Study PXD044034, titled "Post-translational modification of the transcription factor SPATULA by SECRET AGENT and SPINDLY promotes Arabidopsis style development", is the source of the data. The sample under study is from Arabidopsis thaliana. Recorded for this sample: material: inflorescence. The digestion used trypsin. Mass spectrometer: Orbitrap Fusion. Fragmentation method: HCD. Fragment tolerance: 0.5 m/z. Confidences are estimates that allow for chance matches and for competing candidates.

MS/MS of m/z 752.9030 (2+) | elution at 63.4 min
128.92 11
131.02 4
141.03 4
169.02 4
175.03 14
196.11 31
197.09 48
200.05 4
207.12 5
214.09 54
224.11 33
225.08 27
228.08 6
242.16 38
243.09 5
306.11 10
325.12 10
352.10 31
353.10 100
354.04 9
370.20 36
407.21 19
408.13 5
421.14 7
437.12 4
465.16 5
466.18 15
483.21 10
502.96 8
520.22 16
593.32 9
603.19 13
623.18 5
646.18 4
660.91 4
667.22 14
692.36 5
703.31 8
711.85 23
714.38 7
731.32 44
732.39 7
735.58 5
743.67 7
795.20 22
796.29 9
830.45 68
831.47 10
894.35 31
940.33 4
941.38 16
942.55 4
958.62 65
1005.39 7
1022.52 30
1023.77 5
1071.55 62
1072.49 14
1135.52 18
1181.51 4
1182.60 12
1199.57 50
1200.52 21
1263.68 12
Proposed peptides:
- QLQLQVQM[Oxidation]LTMR 99%
Mods: oxidation on M8; Formula: C63H113N19O19S2; Cleavages seen: 10 of 11
Labelled peaks: 175.03 -> y_1, 306.11 -> y_2, 407.21 -> y_3, 520.22 -> y_4, 667.22 -> y_5, 795.20 -> y_6, 894.35 -> y_7, 1022.52 -> y_8, 1135.52 -> y_9, 1263.68 -> y_10, 242.16 -> b_2, 370.20 -> b_3, 483.21 -> b_4, 1199.57 -> b_10, 1005.39 -> y_8-NH3, 224.11 -> b_2-H2O, 352.10 -> b_3-H2O, 353.10 -> b_3-NH3, 465.16 -> b_4-H2O, 466.18 -> b_4-NH3, 593.32 -> b_5-H2O, 692.36 -> b_6-H2O, 1181.51 -> b_10-H2O, 1182.60 -> b_10-NH3, 214.09 -> a_2, 354.04 -> b_3-NH3 iso1, 408.13 -> y_3 iso1, 796.29 -> y_6 iso1, 1200.52 -> b_10 iso1